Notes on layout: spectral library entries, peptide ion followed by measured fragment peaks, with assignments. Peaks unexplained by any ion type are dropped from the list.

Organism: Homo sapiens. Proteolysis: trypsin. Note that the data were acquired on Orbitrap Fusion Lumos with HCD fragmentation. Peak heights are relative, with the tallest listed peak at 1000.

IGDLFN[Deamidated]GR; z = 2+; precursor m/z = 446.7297
120.081 = 688 [immonium F]
143.118 = 195 [a2]
171.113 = 213 [b2]
175.119 = 311 [y1]
232.140 = 1000 [y2]
286.139 = 473 [b3]
347.167 = 181 [y3]
494.235 = 334 [y4]
607.321 = 263 [y5]
722.347 = 163 [y6]
779.368 = 612 [y7]
ID confidence: 99%

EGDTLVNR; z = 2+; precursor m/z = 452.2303
102.055 = 155 [a1]
112.088 = 21 [immonium R-NH3]
158.093 = 19 [y1-NH3]
159.076 = 16 [a2]
169.061 = 237 [b2-H2O]
175.119 = 265 [y1]
187.073 = 21 [b2]
187.144 = 101 [int. TL-CO]
189.087 = 124 [int. DT-CO]
199.072 = 52 [int. DT-H2O]
215.139 = 21 [int. TL]
217.082 = 86 [int. DT]
272.136 = 148 [y2-NH3]
284.088 = 111 [b3-H2O]
289.162 = 490 [y2]
302.101 = 19 [b3]
371.204 = 70 [y3-NH3]
385.136 = 320 [b4-H2O]
388.231 = 1000 [y3]
501.315 = 418 [y4]
602.363 = 214 [y5]
717.387 = 94 [y6]
774.414 = 60 [y7]
ID confidence: 99%

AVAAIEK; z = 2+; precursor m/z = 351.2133
102.056 = 228 [immonium E]
129.103 = 1000 [y1-H2O]
130.087 = 572 [y1-NH3]
143.118 = 351 [a2]
147.113 = 714 [y1]
157.134 = 130 [int. AI-CO]
171.113 = 135 [b2]
185.129 = 177 [int. AI]
214.155 = 667 [a3]
242.150 = 295 [b3]
243.133 = 64 [int. IE]
256.166 = 115 [int. AAI]
258.145 = 390 [y2-H2O]
276.156 = 353 [y2]
313.187 = 546 [b4]
389.242 = 178 [y3]
398.278 = 44 [a5]
426.272 = 43 [b5]
460.278 = 425 [y4]
531.314 = 486 [y5]
ID confidence: 98%